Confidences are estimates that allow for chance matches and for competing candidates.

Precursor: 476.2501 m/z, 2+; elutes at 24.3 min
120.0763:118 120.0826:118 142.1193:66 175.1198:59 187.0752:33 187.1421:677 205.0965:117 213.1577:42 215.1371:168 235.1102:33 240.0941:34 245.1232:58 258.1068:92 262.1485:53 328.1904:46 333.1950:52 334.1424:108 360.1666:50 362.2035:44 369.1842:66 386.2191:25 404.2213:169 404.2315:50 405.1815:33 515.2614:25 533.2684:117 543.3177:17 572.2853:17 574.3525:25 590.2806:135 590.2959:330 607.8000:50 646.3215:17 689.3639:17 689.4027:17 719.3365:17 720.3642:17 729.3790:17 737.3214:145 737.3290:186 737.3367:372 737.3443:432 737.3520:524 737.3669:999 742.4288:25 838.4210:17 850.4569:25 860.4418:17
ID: TIFGEAASR, confident
Error: +3.7 ppm | Intensity explained: 46% | Bonds covered: 7 of 8 | From protein: 3-oxoacyl-[acyl-carrier-protein] synthase 2 (fabF, P0AAI7) | Residues: 321-329 | Protein's organism: Escherichia coli
Interpreted peaks:
| m/z | ion |
|---|---|
| 187.1421 | a2 |
| 737.3520 | y7 |
| 590.2959 | y6 |
| 404.2213 | y4 |
| 215.1371 | b2 |
| 120.0826 | Imm-F |
| 205.0965 | int(FG) |
| 533.2684 | y5 |
| 258.1068 | int(GEA) |
| 369.1842 | y7^2 |
| 175.1198 | y1 |
| 245.1232 | y2-NH3 |
| 262.1485 | y2 |
| 362.2035 | b3 |
| 850.4569 | y8 |
| 386.2191 | y4-H2O |
| 515.2614 | y5-H2O |
| 572.2853 | y6-H2O |
| 719.3365 | y7-H2O |

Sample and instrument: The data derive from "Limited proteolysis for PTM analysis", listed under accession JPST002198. A mycobacterial DNA-binding protein with a long lysine-rich intrinsically disordered region was analysed for post-translational modifications by limited trypsin proteolysis. The native mycobacterial protein was compared with a recombinant version expressed in E. coli, which lacked the lysine methylation. Purified protein subjected to limited proteolysis with trypsin; peptides analysed by LC-MS/MS on a TripleTOF 5600. Protease: trypsin. Tandem mass spectra were obtained on TripleTOF 5600.